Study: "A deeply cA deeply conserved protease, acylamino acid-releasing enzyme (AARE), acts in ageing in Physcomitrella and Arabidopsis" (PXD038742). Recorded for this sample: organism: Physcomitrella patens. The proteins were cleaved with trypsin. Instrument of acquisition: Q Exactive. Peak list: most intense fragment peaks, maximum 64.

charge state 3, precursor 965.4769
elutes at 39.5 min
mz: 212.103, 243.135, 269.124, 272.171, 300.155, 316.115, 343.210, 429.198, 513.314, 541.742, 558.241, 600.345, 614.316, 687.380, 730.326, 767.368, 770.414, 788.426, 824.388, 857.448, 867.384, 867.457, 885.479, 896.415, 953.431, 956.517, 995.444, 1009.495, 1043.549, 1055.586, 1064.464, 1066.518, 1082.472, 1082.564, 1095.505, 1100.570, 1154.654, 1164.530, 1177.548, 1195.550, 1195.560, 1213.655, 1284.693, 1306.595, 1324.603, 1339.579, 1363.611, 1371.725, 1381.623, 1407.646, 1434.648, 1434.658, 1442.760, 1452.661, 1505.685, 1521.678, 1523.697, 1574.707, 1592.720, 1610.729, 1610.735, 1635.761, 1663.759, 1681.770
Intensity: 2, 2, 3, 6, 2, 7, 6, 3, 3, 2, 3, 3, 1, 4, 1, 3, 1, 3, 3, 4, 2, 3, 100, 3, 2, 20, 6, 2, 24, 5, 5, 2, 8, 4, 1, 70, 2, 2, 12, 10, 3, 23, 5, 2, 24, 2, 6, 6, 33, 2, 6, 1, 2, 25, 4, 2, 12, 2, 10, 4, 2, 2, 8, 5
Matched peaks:
y2+ +PR: 272.171
y3+ +A: 343.210
y5+ +GI: 513.314
y6+ +S: 600.345
y7+ +S: 687.380
y8+ +T: 788.426
y9+ +P: 885.479
y10+ +A: 956.517
y11+ +S: 1043.549
y12+ +G: 1100.570
y13+ +I: 1213.655
y14+ +A: 1284.693
y15+ +S: 1371.725
y16+ +A: 1442.760
b3+ +DAE: 316.115
b4+ +L: 429.198
b5+ +E: 558.241
b7+ +AT: 730.326
b8+ +H: 867.384
b9+ +Q: 995.444
b10+ +S: 1082.472
b10++: 541.742
b11+ +L: 1195.560
b12+ +E: 1324.603
b13+ +G: 1381.623
b14+ +A: 1452.661
b15+ +A: 1523.697
b16+ +S: 1610.729
b17+ +A: 1681.770
y8-H2O+: 770.414
y12-H2O+: 1082.564
b10-H2O+: 1064.464
b11-H2O+: 1177.548
b12-H2O+: 1306.595
b13-H2O+: 1363.611
b14-H2O+: 1434.648
b15-H2O+: 1505.685
b16-H2O+: 1592.720
b17-H2O+: 1663.759
EL internal: 243.135
LEG internal: 300.155
Suggested sequence: DAELEATHQSLEGAASAIGSAPTSSGIAPR [very strong, 99%]
Modified residues: none | Molecular formula: C120H196N36O47 | Calculated monoisotopic mass: 2893.4054 Da | Backbone bonds with an ion: 24 of 29 | Neutral mass: 2893.409 Da